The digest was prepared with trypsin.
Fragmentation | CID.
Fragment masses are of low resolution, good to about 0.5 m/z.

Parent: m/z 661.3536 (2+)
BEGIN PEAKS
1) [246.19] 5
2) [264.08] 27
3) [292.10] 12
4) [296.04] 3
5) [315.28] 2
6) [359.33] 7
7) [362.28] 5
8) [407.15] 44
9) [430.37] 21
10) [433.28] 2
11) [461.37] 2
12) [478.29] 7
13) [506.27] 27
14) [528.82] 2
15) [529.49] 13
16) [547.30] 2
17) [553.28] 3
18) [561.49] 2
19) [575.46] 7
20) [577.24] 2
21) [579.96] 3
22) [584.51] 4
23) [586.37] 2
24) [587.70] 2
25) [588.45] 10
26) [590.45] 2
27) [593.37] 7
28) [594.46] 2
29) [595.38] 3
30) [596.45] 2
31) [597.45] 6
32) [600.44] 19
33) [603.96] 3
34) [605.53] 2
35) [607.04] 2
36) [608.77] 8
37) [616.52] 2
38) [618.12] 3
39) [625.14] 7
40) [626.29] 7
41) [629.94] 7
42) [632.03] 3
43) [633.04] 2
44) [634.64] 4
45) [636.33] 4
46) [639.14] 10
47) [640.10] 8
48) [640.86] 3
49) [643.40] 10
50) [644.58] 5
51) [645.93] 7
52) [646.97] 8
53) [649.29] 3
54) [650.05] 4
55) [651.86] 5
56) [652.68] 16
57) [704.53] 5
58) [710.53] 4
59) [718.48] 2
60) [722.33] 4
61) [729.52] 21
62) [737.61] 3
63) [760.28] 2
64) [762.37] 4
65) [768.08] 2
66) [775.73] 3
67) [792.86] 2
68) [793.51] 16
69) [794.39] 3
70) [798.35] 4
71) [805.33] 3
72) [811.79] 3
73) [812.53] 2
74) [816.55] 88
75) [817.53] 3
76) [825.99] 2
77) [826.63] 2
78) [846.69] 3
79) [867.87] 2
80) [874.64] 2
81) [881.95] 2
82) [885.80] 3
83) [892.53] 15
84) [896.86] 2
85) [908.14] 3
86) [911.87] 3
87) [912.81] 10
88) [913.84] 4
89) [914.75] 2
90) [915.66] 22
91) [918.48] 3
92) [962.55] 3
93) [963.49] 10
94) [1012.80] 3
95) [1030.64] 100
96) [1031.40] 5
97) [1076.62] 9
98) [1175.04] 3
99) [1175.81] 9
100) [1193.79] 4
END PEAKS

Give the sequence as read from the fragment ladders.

Charge 2+ and m/z 661.3536 put the neutral mass of the precursor at 1320.693 Da.

The y-ion series, read from the C-terminus, with a start of 19.018 (water plus a proton):
y2 246.19: +227.17 = a gap consistent with A + R, or K/Q + V, or L/I + N
y3 359.33: +113.14 = L/I
y4 430.37: +71.04 = A
y5 529.49: +99.12 = V
y6 600.44: +70.95 = A
y7 729.52: +129.08 = E
y8 816.55: +87.03 = S
y9 915.66: +99.11 = V
y10 1030.64: +114.98 = D
y11 1193.79: +163.15 = Y
Gap between the last y ion and the whole peptide (MH+): 127.91 = A with the terminal +57.02

b series read N-terminus first; origin at a proton (1.007):
b2 292.10: +291.09 = a gap consistent with C(+57.02) + M, or K/Q + Y
b3 407.15: +115.05 = D
b4 506.27: +99.12 = V
b5 593.37: +87.10 = S
b6 722.33: +128.96 = E
b7 793.51: +71.18 = A
b8 892.53: +99.02 = V
b9 963.49: +70.96 = A
b10 1076.62: +113.13 = L/I
Subtract the last b ion from the whole peptide (MH+, less water): 227.07 = a gap consistent with A + R, or K/Q + V, or L/I + N

These steps get as far as [Carbamidomethyl]-AYDVSEAVAL<gap 227.17>, leaving the gaps open. Leu and Ile weigh the same, so both are written L.

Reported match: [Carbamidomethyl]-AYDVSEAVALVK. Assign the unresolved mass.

VK accounts for the 227.17 gap (calc. 227.163).
Whole peptide: calculated 1320.693 Da, measured 1320.693.

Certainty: 0.90
Peak identities: y_2 (246.19); a_2 (264.08); b_2 (292.10); y_3 (359.33); b_3 (407.15); y_4 (430.37); a_4 (478.29); b_4 (506.27); y_5 (529.49); y_11-H2O++ (588.45); b_5 (593.37); b_5 isotope (594.46); y_6 (600.44); parent-H2O++ (652.68); b_6 (722.33); y_7 (729.52); b_7 (793.51); b_7 isotope (794.39); y_8 (816.55); y_8 isotope (817.53); b_8 (892.53); y_9 (915.66); b_9 (963.49); y_10 (1030.64); b_10 (1076.62); y_11 (1193.79)